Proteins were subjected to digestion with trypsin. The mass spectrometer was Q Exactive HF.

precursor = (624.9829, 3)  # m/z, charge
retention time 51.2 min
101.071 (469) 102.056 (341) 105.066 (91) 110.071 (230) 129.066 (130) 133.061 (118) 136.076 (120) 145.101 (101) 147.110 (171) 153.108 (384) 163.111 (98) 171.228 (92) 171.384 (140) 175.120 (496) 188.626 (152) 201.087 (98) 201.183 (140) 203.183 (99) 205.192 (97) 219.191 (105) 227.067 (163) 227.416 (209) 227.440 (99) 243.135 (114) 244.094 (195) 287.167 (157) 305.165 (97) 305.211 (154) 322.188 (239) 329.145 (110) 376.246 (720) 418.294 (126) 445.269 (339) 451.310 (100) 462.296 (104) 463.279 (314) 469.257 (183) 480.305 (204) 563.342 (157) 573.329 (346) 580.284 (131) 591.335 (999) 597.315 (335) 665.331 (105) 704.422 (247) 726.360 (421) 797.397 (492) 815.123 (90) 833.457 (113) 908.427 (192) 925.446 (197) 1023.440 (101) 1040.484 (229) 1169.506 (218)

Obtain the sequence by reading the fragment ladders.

A precursor at m/z 624.9829 with charge 3+ means a neutral mass of 1871.927 Da.

y series | from C-terminus | start H2O + H+ (19.018):
y1 175.120: +156.102 = R
y2 322.188: +147.068 = F
y3 469.257: +147.069 = F
y4 597.315: +128.058 = Q
y5 726.360: +129.045 = E
y6 797.397: +71.037 = A
y7 925.446: +128.049 = Q
y8 1040.484: +115.038 = D
From the final y ion to the whole peptide (MH+): 832.45 = an unresolved gap

The b series goes from the N-terminus, and its starting value is a proton (1.007):
b1 376.246: +375.239 = A with the terminal +304.21
b2 463.279: +87.033 = S
b3 591.335: +128.056 = Q
b4 704.422: +113.087 = L/I
b5 833.457: +129.035 = E

For the matched peptide, [+304.2054]-ASQIEDQAEQFFR, the calculated mass is 1871.932 Da. Note that the steps do not separate L from I.

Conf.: 99%
Annotation: y1 +R at 175.120, y2 +F at 322.188, y3 +F at 469.257, y4 +Q at 597.315, y5 +E at 726.360, y6 +A at 797.397, y7 +Q at 925.446, y8 +D at 1040.484, y9 +E at 1169.506, b1 +[+304.2054]-A at 376.246, b2 +S at 463.279, b3 +Q at 591.335, b4 +I at 704.422, b5 +E at 833.457, y2-17 at 305.165, y4-17 at 580.284, y7-17 at 908.427, y8-17 at 1023.440, b2-18 at 445.269, b3-18 at 573.329, a3 at 563.342, int(AE) at 201.087, int(IE) at 243.135, int(DQ) at 244.094, int(QAE) at 329.145, Imm-Q at 101.071, Imm-E at 102.056, tag ion at 305.211